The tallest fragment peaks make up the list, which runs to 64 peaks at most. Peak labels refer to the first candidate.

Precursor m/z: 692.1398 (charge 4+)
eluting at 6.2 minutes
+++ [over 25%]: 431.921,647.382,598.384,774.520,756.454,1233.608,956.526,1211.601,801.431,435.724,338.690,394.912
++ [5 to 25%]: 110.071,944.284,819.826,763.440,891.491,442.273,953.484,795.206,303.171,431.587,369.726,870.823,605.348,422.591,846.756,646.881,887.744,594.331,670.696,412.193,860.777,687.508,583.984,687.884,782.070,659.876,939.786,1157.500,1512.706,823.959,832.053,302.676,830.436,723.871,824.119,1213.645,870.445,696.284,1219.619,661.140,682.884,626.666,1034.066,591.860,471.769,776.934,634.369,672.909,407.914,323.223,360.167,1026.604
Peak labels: 598.384 [y2 +FK[TMTpro]] | 756.454 [y4 +GT] | 442.273 [b1 +[TMTpro]-H] | 303.171 [b2²⁺ +Y] | 338.690 [b3²⁺ +A] | 647.382 [b6²⁺ +K[TMTpro]GQ] | 431.921 [b6³⁺] | 891.491 [b10²⁺] | 670.696 [b12³⁺ +EV] | 1034.066 [b13²⁺ +G] | 369.726 [y4-H2O²⁺] | 687.884 [p-NH3⁴⁺] | 110.071 [immonium H]
Possible identities:
1. [TMTpro]-HYAK[TMTpro]GQPYIDEVGTFK[TMTpro], probability 0.99
Molecular formula: C110[13C]21H200N24[15N]6O34 | Precursor mass error: -2.5 ppm | Matched intensity: 33% | Protein match: Myelin protein P0 (MPZ, P25189) | Location: 81-96 | Protein's organism: Homo sapiens | Precursor neutral mass: 2764.530 Da | Peptide ends: one end was not made by the enzyme

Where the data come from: The sample comes from Homo sapiens. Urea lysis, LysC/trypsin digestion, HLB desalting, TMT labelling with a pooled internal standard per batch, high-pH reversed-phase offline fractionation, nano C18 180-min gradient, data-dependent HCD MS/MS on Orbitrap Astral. Experimental condition: run type: fraction series; material: spinal cord tissue; extract: high-pH reversed-phase peptide fraction; fraction: 06. The proteins were cleaved with trypsin. Spectra were recorded on Orbitrap Astral using HCD fragmentation.